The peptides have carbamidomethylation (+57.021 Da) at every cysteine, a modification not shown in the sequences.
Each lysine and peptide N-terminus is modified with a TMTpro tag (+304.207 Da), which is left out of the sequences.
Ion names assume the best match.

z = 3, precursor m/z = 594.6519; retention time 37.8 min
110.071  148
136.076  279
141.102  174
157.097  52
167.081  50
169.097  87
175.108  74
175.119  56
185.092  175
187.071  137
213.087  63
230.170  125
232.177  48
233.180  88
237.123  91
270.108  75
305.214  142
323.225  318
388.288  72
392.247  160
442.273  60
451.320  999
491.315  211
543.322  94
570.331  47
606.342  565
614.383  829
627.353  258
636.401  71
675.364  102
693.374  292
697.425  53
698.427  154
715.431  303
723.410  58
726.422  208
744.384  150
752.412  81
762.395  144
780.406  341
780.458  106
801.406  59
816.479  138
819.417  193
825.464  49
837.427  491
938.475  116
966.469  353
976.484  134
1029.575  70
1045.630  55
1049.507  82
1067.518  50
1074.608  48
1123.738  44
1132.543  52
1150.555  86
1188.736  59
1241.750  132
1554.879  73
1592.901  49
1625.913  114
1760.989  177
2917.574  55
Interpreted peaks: imm(Y) = 136.076; internal GE = 187.071; cleaved tag = 305.214; b1 = 392.247; y1 = 451.320; b2 = 491.315; b3 = 606.342; y2 = 614.383; b4-H2O = 675.364; b4 = 693.374; y3-H2O = 697.425; y3 = 715.431; a5 = 752.412; b5-H2O = 762.395; b5 = 780.406; y4 = 816.479; b6-H2O = 819.417; b6 = 837.427; a7 = 938.475; b7 = 966.469; b8-H2O = 1049.507; b8 = 1067.518; b9-H2O = 1150.555
Candidate peptides:
#1 SVDSSGETTYK 99%
Modified residues: only the fixed ones
Calculated monoisotopic mass: 1780.9340 Da
Mass error: -0.1 ppm
Intensity explained: 60%
Bond coverage: 10 of 10
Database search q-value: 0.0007
From protein: Phosphatidylinositol 4-phosphate 5-kinase type-1 alpha (Pip5k1a, D3ZSI8)
Position in protein: 52-62
Taxon: Rattus norvegicus

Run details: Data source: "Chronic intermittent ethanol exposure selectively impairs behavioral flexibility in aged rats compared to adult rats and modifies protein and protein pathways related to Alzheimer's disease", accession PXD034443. The sample was prepared from Rattus norvegicus. The peptides come from proteins digested with trypsin. Mass spectrometer used: Q Exactive HF.